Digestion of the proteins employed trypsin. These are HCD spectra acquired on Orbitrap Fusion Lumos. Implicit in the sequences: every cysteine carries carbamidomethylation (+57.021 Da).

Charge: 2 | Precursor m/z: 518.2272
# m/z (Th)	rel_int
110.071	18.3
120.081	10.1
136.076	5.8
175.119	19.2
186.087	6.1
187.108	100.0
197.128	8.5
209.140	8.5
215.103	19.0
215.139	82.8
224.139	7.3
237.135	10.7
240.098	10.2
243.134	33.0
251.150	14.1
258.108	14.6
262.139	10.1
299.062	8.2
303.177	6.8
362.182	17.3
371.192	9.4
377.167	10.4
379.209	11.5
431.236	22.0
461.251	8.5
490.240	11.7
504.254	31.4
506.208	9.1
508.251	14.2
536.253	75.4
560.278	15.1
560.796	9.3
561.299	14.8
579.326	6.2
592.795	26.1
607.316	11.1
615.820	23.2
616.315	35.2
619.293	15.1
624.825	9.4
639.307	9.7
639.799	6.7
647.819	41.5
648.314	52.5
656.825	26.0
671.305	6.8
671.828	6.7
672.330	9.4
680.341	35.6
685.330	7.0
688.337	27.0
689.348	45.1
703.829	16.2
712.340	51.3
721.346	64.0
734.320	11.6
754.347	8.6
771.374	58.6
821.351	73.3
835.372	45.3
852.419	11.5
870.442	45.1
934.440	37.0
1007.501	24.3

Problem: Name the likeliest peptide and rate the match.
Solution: DVSDIEDDK - 99%

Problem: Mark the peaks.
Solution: [(187.108, "a(2)"), (215.103, "b(2)"), (262.139, "y(2)"), (377.167, "y(3)"), (506.208, "y(4)"), (619.293, "y(5)"), (734.320, "y(6)"), (821.351, "y(7)")]
Likely also present: LEQLHVM(+15.99)QEQQR (3+, m/z 518.93): y(1) 175.119, b(2) 243.134, y(2) 303.177, b(3) 371.192, y(3) 431.236, y(4) 560.278, y(5) 688.337, y(6) 835.372, y(7) 934.440